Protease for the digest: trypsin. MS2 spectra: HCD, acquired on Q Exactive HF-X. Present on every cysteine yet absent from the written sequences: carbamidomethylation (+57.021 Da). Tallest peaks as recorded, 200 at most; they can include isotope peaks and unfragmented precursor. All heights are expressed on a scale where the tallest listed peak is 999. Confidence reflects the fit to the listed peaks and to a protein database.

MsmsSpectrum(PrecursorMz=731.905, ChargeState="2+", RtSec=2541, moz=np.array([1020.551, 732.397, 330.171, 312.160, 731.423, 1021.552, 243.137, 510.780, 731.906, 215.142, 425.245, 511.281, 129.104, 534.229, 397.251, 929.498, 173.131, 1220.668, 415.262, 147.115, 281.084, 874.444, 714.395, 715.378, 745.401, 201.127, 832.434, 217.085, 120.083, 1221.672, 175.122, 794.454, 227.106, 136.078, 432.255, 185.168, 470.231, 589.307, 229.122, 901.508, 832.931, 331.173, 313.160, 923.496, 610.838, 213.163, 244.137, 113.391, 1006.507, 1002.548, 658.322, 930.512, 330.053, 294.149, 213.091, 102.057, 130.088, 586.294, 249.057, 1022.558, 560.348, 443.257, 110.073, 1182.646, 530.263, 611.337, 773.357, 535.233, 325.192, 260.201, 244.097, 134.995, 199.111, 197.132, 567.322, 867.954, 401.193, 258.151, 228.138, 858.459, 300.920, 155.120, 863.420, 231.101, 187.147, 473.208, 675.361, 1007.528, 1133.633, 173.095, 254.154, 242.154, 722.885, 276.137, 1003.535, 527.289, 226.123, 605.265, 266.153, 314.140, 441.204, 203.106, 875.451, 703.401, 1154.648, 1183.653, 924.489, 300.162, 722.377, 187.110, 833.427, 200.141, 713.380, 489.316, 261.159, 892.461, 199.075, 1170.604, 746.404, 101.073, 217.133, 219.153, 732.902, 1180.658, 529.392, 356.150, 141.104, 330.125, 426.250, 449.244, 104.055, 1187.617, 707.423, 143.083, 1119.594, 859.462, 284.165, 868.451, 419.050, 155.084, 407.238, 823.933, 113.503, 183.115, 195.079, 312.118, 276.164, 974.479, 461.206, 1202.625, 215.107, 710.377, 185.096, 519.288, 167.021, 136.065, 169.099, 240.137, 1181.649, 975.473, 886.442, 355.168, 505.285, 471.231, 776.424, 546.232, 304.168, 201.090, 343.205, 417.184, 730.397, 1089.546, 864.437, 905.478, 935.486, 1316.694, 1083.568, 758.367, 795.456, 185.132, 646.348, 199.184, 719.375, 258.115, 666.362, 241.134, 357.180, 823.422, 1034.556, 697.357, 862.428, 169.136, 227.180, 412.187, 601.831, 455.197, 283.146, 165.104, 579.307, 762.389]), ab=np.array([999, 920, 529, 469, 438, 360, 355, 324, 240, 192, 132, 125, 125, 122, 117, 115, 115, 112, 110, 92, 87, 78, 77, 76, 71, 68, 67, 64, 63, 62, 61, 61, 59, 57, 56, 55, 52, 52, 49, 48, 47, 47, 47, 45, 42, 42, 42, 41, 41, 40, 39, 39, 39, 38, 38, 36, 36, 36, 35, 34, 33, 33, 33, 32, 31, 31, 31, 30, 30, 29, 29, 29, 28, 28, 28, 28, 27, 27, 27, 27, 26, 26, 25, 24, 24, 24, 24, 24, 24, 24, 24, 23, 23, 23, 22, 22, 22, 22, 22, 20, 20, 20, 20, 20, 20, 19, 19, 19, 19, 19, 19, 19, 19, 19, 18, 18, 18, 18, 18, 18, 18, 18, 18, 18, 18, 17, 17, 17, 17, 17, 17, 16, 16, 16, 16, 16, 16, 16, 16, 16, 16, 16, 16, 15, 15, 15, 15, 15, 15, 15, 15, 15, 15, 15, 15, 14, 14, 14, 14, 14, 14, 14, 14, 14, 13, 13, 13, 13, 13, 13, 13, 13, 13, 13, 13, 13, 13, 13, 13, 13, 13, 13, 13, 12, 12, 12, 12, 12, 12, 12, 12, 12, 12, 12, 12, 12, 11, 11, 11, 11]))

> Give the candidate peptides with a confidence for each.
LESIPESFKGVEK
Posterior probability: 0.99

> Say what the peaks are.
102.06 imm. E, 120.08 imm. F, 129.10 y1-H2O, 130.09 y1-NH3, 147.12 y1, 173.13 SI-CO internal, 183.12 SI-H2O internal, 199.08 ES-H2O internal, 199.11 PE-CO internal, 201.13 SI internal, 215.14 a2, 217.09 ES internal, 227.11 PE internal, 229.12 VE internal, 243.14 b2, 258.15 y2-H2O, 312.16 b3-H2O, 313.16 b3-H2O isotope, 314.14 PES internal, 330.17 b3, 331.17 b3 isotope, 415.26 a4, 425.25 b4-H2O, 426.25 b4-H2O isotope, 432.26 y4, 443.26 b4, 461.21 PESF internal, 510.78 y9^2, 511.28 y9^2 isotope, 560.35 y5, 567.32 y10^2, 589.31 PESFK internal, 601.83 y11-H2O^2, 610.84 y11^2, 611.34 y11^2 isotope, 675.36 y12^2, 707.42 y6, 731.91 p^2, 794.45 y7, 795.46 y7 isotope, 905.48 y8-H2O, 923.50 y8, 1002.55 y9-H2O, 1020.55 y9, 1021.55 y9 isotope, 1022.56 y9 2nd isotope, 1133.63 y10, 1220.67 y11, 1221.67 y11 isotope, 1316.69 b12